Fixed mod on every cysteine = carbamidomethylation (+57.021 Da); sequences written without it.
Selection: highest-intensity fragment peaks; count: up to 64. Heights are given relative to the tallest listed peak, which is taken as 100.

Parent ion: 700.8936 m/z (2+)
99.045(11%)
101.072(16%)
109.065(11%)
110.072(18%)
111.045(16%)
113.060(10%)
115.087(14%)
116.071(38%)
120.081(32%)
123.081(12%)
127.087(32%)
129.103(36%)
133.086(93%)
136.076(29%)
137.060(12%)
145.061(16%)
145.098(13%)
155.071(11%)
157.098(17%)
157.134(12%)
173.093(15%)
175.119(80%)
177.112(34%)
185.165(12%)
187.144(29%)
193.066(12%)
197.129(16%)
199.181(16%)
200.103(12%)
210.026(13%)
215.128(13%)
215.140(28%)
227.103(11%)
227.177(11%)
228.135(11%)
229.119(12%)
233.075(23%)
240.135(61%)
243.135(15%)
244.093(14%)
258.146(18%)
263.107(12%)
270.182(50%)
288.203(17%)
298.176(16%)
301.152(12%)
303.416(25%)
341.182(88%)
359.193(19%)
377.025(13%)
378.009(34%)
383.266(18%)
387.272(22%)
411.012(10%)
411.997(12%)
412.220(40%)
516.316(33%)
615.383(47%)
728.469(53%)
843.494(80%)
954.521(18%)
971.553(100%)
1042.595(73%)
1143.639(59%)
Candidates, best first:
1) [Carbamyl]-TLTAQDIVEVIR 0.90
Mods: carbamylation on the N-terminus; Calculated mass: 1399.7671 Da; Explained intensity: 56%; Bonds covered: 11 of 11; Observed mass: 1399.773 Da
Assignments:
y1	175.119
y2	288.203
y3	387.272
y4	516.316
y5	615.383
y6	728.469
y7	843.494
y8	971.553
y9	1042.595
y10	1143.639
b1	145.061
b2	258.146
b3	359.193
y8-NH3	954.521
b2-H2O	240.135
b3-H2O	341.182
b4-H2O	412.220
TA-CO internal	145.098
TA internal	173.093
LT-CO internal	187.144
LT-H2O internal	197.129
AQ internal	200.103
LT internal	215.140
DI internal	229.119
QD internal	244.093
TAQ internal	301.152
imm. Q	101.072

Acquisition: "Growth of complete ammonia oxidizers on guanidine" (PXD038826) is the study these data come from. Source species: Candidatus Nitrospira inopinata. Proteomics of the comammox bacterium Nitrospira inopinata grown on guanidine or ammonium as sole substrate. The design compares protein expression between the two substrate treatments, with replicate cultures. Cleavage enzyme: trypsin. Acquisition: HCD on Q Exactive HF.